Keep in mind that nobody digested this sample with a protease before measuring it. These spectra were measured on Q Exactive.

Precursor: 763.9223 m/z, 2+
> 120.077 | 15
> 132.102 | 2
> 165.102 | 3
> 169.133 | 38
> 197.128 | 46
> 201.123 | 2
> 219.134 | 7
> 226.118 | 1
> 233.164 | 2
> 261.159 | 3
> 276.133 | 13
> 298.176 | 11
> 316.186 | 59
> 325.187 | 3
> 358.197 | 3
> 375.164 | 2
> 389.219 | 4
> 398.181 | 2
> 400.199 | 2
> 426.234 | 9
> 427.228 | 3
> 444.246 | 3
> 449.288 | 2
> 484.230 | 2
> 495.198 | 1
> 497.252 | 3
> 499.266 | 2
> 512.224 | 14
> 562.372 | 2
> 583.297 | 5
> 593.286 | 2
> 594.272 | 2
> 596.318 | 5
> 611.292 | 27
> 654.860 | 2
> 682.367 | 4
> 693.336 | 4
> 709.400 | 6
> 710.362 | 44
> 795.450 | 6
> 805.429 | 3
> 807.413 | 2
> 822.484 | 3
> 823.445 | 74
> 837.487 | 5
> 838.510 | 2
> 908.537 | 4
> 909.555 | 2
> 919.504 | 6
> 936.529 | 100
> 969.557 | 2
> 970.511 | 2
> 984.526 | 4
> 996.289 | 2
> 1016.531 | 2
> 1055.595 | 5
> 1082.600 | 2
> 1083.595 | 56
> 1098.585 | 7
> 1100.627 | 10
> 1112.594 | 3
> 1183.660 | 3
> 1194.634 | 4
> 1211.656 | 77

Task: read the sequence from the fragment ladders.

Since the precursor at m/z 763.9223 has charge 2+, its neutral mass is 1525.830 Da.

Here is the y series, read from the C-terminus and starting from water plus a proton (19.018):
y2 219.134: +200.116 = tentatively L/I + S, or T + V, order unknown
y3 316.186: +97.052 = P
y4 444.246: +128.060 = Q
The whole peptide (MH+) lies 1082.59 above the last y ion, matching an unresolved gap

The b-ion series, read from the N-terminus, with a start of 1.007 (one proton):
b ion 375.164: +374.157 = an unresolved gap
b ion 512.224: +137.060 = H
b ion 611.292: +99.068 = V
b ion 710.362: +99.070 = V
b ion 823.445: +113.083 = L/I
b ion 936.529: +113.084 = L/I
b ion 1083.595: +147.066 = F
b ion 1211.656: +128.061 = Q
Subtracting water and the last b ion from MH+: 297.17 = an unresolved gap

Combined: <gap 374.157>HVVLLFQP<gap 200.116>. These steps give only the mass of each gap. Mass does not tell L from I, so L stands for either.

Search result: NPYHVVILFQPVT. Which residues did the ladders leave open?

- NPY: calculated 374.159, observed 374.157
- VT: calculated 200.116, observed 200.116
Whole peptide: calculated 1525.829 Da, measured 1525.830.

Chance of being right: 0.99
Ion assignments: 169.13 int PV-CO; 197.13 int PV; 201.12 y2-H2O; 219.13 y2; 226.12 int QP; 233.16 int LF-CO; 261.16 int LF; 276.13 int FQ; 298.18 y3-H2O; 316.19 y3; 325.19 int QPV; 375.16 b3; 389.22 int LFQ; 398.18 int PYH; 400.20 int YHV; 426.23 y4-H2O; 444.25 y4; 449.29 int HVVI; 484.23 a4; 495.20 b4-NH3; 497.25 int PYHV; 499.27 int YHVV; 512.22 b4; 583.30 a5; 593.29 b5-H2O; 596.32 int PYHVV; 611.29 b5; 654.86 b11(2+); 682.37 a6; 693.34 b6-NH3; 709.40 int PYHVVI; 710.36 b6; 795.45 a7; 805.43 b7-H2O; 823.45 b7; 908.54 a8; 919.50 b8-NH3; 936.53 b8; 1055.60 a9; 1083.60 b9; 1183.66 a10; 1194.63 b10-NH3; 1211.66 b10